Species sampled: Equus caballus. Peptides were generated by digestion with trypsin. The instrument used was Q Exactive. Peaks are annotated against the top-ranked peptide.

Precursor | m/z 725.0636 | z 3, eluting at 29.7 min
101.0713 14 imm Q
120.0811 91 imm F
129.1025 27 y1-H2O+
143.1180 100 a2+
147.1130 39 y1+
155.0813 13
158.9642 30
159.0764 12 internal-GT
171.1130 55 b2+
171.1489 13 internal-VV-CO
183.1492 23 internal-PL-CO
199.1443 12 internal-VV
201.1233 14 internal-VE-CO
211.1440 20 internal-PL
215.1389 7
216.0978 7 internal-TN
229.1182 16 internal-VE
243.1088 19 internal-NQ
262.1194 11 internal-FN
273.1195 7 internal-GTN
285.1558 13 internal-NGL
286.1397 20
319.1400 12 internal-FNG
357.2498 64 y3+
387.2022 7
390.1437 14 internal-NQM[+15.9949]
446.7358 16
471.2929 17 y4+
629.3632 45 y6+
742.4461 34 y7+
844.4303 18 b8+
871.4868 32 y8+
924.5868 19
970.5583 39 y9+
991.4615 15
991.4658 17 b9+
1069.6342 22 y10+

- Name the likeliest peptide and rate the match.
  1) AVFNGLNQM[+15.9949]IVVELGTNPLK, probability 0.99